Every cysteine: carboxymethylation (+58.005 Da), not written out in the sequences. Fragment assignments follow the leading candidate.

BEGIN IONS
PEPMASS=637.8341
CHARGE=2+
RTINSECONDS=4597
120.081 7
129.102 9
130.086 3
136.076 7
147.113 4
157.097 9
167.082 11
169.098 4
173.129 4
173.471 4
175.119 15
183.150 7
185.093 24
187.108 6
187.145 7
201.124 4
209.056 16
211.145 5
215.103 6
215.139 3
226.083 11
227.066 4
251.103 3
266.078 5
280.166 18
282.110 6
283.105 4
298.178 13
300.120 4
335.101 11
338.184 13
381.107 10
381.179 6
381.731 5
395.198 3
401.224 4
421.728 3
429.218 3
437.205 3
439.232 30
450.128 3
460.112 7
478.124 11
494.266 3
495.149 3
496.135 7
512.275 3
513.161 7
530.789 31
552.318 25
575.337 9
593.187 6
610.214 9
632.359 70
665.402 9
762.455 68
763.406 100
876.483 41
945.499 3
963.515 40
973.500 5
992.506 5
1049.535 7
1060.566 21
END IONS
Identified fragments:
175.119	y1
575.337	y5
632.359	y6
763.406	y7
876.483	y8
963.515	y9
1060.566	y10
530.789	y10++
215.103	b2
512.275	b5
945.499	y9-H2O
381.179	b4-H2O
494.266	b5-H2O
187.108	a2
157.097	PS-CO internal
167.082	PS-H2O internal
173.129	SI-CO internal
185.093	PS internal
201.124	SI internal
280.166	PSI-H2O internal
282.110	DPS-H2O internal
298.178	PSI internal
300.120	DPS internal
401.224	GMIV internal
429.218	PSIM internal
Top hit: VDPSIMGGMIVR
Match probability: 99%
Mods: none | Molecular formula: C54H95N15O16S2 | Mass error: +1.1 ppm | Share of listed intensity explained: 56% | Neutral mass: 1273.654 Da | Stretches of unproven order: V1-D2, G8-V11

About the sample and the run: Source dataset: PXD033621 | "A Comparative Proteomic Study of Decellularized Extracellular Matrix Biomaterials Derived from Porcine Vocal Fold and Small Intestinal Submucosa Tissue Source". Organism: Sus scrofa. Conditions of this sample: material: vocal fold; treatment: decellularized. enzyme=trypsin. Measured on Orbitrap Fusion.